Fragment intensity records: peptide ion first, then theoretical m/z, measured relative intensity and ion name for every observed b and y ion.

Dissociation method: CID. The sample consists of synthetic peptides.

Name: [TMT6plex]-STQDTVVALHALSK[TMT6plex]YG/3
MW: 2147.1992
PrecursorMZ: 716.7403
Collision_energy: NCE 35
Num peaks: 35
239.103 1 y2
317.202 2 b1
342.200 1 y4++
398.742 1 y5++
418.250 2 b2
434.260 3 y6++
502.790 26 y7++
546.308 6 b3
559.332 8 y8++
594.851 10 y9++
596.361 19 y3
641.354 79 b10++
644.385 13 y10++
661.335 29 b4
676.872 100 b11++
683.393 68 y4
693.919 19 y11++
733.414 28 b12++
744.443 12 y12++
762.383 11 b5
776.930 16 b13++
796.477 52 y5
801.956 2 y13++
861.452 33 b6
865.986 1 y14++
867.514 55 y6
916.509 3 y15++
955.559 2 b14++
960.520 24 b7
1004.573 34 y7
1031.557 21 b8
1117.657 6 y8
1144.641 38 b9
1188.694 4 y9
1287.762 2 y10

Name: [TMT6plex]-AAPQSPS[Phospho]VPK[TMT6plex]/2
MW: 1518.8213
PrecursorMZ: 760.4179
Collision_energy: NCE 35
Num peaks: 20
301.207 13 b1
372.244 35 b2
376.276 13 y1
473.328 100 y2
526.273 6 y7++
572.397 29 y3
574.799 3 y8++
597.356 11 b4
610.318 3 y9++
684.388 32 b5
739.395 16 y4
781.441 6 b6
836.448 9 y5
923.480 3 y6
948.439 6 b7
1047.507 11 b8
1051.539 15 y7
1144.560 2 b9
1148.591 17 y8
1219.629 3 y9

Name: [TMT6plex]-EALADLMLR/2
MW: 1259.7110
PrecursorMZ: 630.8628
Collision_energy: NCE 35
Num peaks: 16
288.203 1 y2
359.213 10 b1
359.699 2 y6++
419.243 1 y3
430.250 9 b2
532.328 96 y4
543.334 10 b3
614.371 5 b4
647.354 2 y5
718.392 5 y6
729.398 100 b5
831.476 6 y7
842.482 16 b6
902.513 11 y8
973.523 15 b7
1086.607 7 b8

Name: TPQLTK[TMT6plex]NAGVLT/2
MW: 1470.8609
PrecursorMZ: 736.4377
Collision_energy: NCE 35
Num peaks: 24
233.150 1 y2
440.250 6 b4
449.782 2 b6++
460.277 1 y5
466.292 1 y7++
506.803 4 b7++
541.298 4 b5
542.322 8 b8++
570.832 9 b9++
573.358 2 y9++
574.320 6 y6
620.367 92 b10++
637.388 8 y10++
676.909 100 b11++
685.914 21 y11++
898.556 13 b6
931.577 8 y7
1012.599 6 b7
1032.625 13 y8
1083.636 8 b8
1140.657 3 b9
1145.709 5 y9
1239.726 5 b10
1273.768 2 y10

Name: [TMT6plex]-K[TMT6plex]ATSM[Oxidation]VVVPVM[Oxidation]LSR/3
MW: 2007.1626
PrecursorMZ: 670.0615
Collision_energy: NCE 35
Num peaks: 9
497.294 33 b5++
546.828 67 b6++
596.362 100 b7++
621.339 33 y5
645.896 100 b8++
718.392 100 y6
817.460 67 y7
916.528 33 y8
917.533 33 b13++

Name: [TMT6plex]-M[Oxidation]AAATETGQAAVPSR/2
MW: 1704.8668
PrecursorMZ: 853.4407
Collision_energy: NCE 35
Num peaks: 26
262.151 1 y2
359.204 100 y3
377.206 18 b1
448.243 13 b2
458.272 26 y4
519.280 21 b3
529.309 14 y5
590.317 21 b4
600.346 20 y6
691.365 12 b5
728.405 12 y7
785.426 34 y8
820.407 1 b6
886.474 89 y9
921.455 10 b7
978.476 4 b8
1015.517 40 y10
1106.535 10 b9
1116.564 64 y11
1177.572 9 b10
1187.601 68 y12
1248.609 20 b11
1258.639 50 y13
1329.676 66 y14
1347.678 54 b12
1531.762 2 b14

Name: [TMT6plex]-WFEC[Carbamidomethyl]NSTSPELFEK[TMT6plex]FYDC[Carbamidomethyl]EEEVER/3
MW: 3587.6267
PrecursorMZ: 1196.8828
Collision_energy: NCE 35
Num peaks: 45
403.230 5 y3
416.250 5 b1
532.273 7 y4
563.318 7 b2
661.315 7 y5
692.361 14 b3
852.391 10 b4
866.906 21 y11++
931.427 10 y12++
950.388 62 y7
966.434 10 b5
1004.962 14 y13++
1053.466 12 b6
1061.504 33 y14++
1065.415 24 y8
1107.551 19 b14++
1126.025 10 y15++
1154.514 26 b7
1174.551 48 y16++
1181.085 2 b15++
1218.067 5 y17++
1228.479 12 y9
1241.546 14 b8
1262.617 10 b16++
1268.591 10 y18++
1312.107 19 y19++
1320.130 100 b17++
1338.599 5 b9
1369.129 12 y20++
1375.547 14 y10
1400.145 2 b18++
1449.144 17 y21++
1464.667 19 b19++
1467.641 12 b10
1513.665 14 y22++
1529.188 10 b20++
1580.725 10 b11
1587.199 38 y23++
1593.709 17 b21++
1643.244 10 b22++
1707.765 24 b23++
1727.794 10 b12
1732.805 5 y11
1856.836 12 b13
1861.848 2 y12

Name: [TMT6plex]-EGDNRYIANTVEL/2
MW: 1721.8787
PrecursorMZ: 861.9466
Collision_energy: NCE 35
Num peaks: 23
359.213 5 b1
416.234 3 b2
482.738 3 b6++
531.261 62 b3
539.280 4 b7++
575.304 5 y5
631.820 15 b9++
645.304 3 b4
646.341 3 y6
682.844 39 y12++
731.878 43 b11++
759.425 3 y7
796.399 100 b12++
801.405 4 b5
964.469 2 b6
1077.553 7 b7
1078.589 3 y9
1148.590 7 b8
1192.632 73 y10
1262.633 4 b9
1363.680 3 b10
1364.680 7 y12
1462.749 3 b11

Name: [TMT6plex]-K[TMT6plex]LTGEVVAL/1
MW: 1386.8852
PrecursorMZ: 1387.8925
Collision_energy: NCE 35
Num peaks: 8
587.340 19 y6
700.512 12 b2
801.472 11 y8
858.581 8 b4
987.624 66 b5
1086.692 76 b6
1185.761 100 b7
1256.798 76 b8